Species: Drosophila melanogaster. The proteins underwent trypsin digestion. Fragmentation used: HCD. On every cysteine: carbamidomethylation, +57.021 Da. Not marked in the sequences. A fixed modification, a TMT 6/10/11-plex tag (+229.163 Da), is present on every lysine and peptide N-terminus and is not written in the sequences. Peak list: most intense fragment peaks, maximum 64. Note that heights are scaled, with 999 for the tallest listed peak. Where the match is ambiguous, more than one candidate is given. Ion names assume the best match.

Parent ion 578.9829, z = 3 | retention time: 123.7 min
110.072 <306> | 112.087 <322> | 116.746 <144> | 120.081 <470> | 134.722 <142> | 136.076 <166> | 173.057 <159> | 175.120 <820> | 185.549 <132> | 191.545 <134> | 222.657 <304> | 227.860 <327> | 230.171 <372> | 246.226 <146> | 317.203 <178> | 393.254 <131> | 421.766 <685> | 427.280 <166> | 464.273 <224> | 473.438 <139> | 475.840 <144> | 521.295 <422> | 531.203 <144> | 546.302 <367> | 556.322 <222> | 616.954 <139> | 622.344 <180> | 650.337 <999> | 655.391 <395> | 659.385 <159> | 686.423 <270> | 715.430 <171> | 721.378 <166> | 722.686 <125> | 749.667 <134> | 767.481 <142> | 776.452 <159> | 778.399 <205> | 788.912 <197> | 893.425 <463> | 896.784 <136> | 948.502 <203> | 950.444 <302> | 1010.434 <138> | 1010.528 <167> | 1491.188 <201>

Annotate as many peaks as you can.
175.120  y1
222.657  y3++
393.254  y6++
421.766  y7++
317.203  b1
464.273  b2
521.295  b3
650.337  b4
721.378  b5
778.399  b6
893.425  b7
950.444  b8
427.280  y3-NH3
556.322  y4-NH3
655.391  y5-NH3
622.344  a4
173.057  GD internal
112.087  immonium R-NH3
120.081  immonium F
230.171  tag ion

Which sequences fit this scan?
1) SFGEAGDGLVELRR - 99%

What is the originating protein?
Prohibitin 1 (Phb1, P24156), residues 227 to 240.